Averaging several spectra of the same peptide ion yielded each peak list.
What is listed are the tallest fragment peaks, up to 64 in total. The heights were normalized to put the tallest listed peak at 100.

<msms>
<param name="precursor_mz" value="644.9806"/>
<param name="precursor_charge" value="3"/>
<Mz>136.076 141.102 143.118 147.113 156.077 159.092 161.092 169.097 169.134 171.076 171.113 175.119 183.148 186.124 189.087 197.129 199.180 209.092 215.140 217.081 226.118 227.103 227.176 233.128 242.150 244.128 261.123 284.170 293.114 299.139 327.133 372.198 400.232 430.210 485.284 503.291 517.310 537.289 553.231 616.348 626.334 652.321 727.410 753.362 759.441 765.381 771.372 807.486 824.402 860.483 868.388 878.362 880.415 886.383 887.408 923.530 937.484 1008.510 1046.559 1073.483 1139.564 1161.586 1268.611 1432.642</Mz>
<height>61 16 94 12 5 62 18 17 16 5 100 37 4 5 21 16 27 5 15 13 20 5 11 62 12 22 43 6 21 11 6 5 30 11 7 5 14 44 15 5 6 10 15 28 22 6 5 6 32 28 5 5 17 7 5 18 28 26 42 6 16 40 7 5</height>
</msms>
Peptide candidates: {"AVAPYYEMALATDHPQR": "99%"}
Modified residues: none
Chemical formula: C86H129N23O26S
Calculated mass: 1931.9200 Da
Cleavages seen: 11 of 16
Species: Escherichia coli
Labelled peaks:
171.113 → b2
143.118 → a2
233.128 → int. PY-CO
136.076 → Imm-Y
537.289 → y4
261.123 → int. PY
175.119 → y1
824.402 → y7
400.232 → y3
937.484 → y8
753.362 → y6
293.114 → int. YE
189.087 → int. TD-CO
226.118 → int. PQ
169.097 → int. AP
1139.564 → y10
141.102 → int. AP-CO
553.231 → int. PYYE
217.081 → int. TD
242.150 → b3
299.139 → int. YY-CO
652.321 → y5
1268.611 → y11
327.133 → int. YY

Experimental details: Species sampled: Escherichia coli. Fragmentation technique: HCD.